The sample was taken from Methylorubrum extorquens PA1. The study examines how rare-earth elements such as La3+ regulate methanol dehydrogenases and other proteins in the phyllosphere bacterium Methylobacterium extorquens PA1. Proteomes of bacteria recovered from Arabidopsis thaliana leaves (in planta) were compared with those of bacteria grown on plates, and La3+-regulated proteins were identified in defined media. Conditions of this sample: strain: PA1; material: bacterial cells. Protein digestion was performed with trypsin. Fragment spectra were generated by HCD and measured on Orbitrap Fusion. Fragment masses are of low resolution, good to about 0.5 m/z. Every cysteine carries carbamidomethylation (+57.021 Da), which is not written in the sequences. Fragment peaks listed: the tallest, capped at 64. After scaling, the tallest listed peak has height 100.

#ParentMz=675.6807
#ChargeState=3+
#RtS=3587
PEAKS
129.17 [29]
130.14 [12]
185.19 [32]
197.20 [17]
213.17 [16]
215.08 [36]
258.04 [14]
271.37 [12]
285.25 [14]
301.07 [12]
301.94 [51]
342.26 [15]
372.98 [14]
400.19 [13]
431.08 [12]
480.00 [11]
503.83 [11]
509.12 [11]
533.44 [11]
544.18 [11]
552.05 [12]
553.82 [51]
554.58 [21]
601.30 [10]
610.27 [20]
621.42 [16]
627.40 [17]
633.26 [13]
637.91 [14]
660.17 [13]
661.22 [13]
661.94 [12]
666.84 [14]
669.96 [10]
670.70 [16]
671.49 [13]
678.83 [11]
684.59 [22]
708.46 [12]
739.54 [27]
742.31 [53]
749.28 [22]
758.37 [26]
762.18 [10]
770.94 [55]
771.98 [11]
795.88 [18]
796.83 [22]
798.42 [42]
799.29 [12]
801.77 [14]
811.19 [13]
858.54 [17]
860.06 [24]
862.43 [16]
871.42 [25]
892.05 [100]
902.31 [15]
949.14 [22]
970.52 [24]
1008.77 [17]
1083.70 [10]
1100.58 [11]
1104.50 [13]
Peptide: GADGEIDNAVLVLHGTTGTGK
Confidence: 99%
Formula: C85H141N25O32
Monoisotopic mass: 2024.0174 Da
Share of listed intensity explained: 25%
Cleavages seen: 11 of 20
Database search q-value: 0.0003
Measured neutral mass: 2024.020 Da
Residues whose order the peaks leave open: G1-A2, D3-G4, A9-V10, G15-K21
Peak assignments:
129.17 b(2)+ or y(1)-H2O+
301.07 b(4)+
621.42 y(7)+
627.40 y(13)++
633.26 y(19)+++
669.96 prec-H2O+++
684.59 y(14)++
742.31 y(15)++
758.37 y(8)+
798.42 y(16)++
871.42 y(9)+
949.14 y(19)++
970.52 y(10)+
1083.70 y(11)+